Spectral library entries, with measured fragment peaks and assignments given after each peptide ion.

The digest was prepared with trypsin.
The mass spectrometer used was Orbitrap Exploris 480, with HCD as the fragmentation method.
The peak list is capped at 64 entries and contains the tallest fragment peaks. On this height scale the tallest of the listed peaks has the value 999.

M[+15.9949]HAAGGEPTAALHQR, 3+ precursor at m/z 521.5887
670.262: 999 <b7+>;
695.393: 735 <y6+>;
624.358: 715 <y5+>;
440.236: 534 <y3+>;
893.495: 519 <y8+>;
553.320: 497 <y4+>;
285.102: 461 <b2+>;
796.443: 403 <y7+>;
447.254: 360 <y8++>;
221.103: 328 <b2-CH4SO+>;
356.139: 303 <b3+>;
301.060: 254;
299.061: 249;
303.177: 232 <y2+>;
732.345: 230;
541.217: 193 <b6+>;
175.119: 190 <y1+>;
171.113: 176 <int PT-CO>;
606.266: 176 <b7-CH4SO+>;
110.072: 175 <immonium H>;
425.678: 170 <b9-H2O++>;
102.055: 167 <immonium E>;
129.102: 160;
417.035: 160;
639.833: 149 <y13++>;
461.197: 147 <b10-H2O++>;
147.113: 145;
427.176: 127 <b4+>;
312.680: 126 <y5++>;
181.097: 125 <int PT-H2O>;
220.621: 115 <y3++>;
434.683: 112 <b9++>;
384.160: 108 <b8++>;
604.315: 104 <y12++>;
642.266: 104 <a7+>;
199.108: 103 <int PT>;
386.167: 99;
260.197: 97;
348.201: 96 <y6++>;
244.093: 95 <int GGE>;
850.351: 94 <b9-H2O+>;
568.793: 93 <y11++>;
731.396: 91;
149.045: 91;
204.077: 90;
167.056: 90;
675.328: 88;
277.164: 84 <y4++>;
130.087: 84;
617.812: 79;
1010.433: 78 <b11+>;
157.134: 73;
412.180: 72;
429.182: 71;
484.200: 70 <b5+>;
292.140: 70 <b3-CH4SO+>;
193.108: 67;
223.063: 66;
169.098: 66;
341.182: 65 <int PTAA>;
281.051: 63;
602.755: 63;
320.662: 62;
660.349: 62
Match probability: 99%

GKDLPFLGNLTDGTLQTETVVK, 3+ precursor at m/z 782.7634
804.445: 999 <y7+>;
1050.668: 773;
676.386: 712 <y6+>;
1042.522: 691 <b20-NH3++>;
1041.522: 666;
742.407: 617;
414.234: 586 <b4+>;
1190.624: 545 <y11+>;
1075.596: 543 <y10+>;
917.526: 512 <y8+>;
200.139: 463;
147.113: 463 <y1+>;
120.080: 395 <immonium F>;
129.102: 366 <y1-H2O+>;
771.439: 359 <b7+>;
1291.672: 355 <y12+>;
942.504: 348 <b9+>;
227.175: 335;
228.133: 299;
1073.584: 298;
858.432: 275;
1178.719: 267;
946.509: 267;
658.352: 264 <b6+>;
988.542: 256;
787.424: 251 <y7-NH3+>;
246.181: 238 <y2+>;
446.300: 231 <y4+>;
989.527: 230;
1055.594: 228 <b10+>;
199.180: 228;
186.123: 212 <b2+>;
353.178: 205;
1072.569: 201;
233.165: 199;
1119.600: 198;
216.097: 190;
1018.570: 186 <y9+>;
772.431: 182;
501.208: 181;
614.317: 174;
136.076: 171;
245.128: 170 <int PF>;
786.434: 165 <y7-H2O+>;
1172.630: 163;
575.338: 162 <y5+>;
285.157: 160 <int LGN>;
876.440: 160;
1173.613: 160;
516.247: 158;
642.363: 157 <int PFLGNL>;
217.132: 155 <int PF-CO>;
875.442: 154;
944.484: 151;
1305.670: 147;
279.097: 146;
857.435: 145;
172.072: 145 <int GN>;
475.248: 144;
157.134: 142;
301.151: 142 <b3+>;
275.171: 138;
201.123: 136 <int TV>;
143.118: 135
Match probability: 90%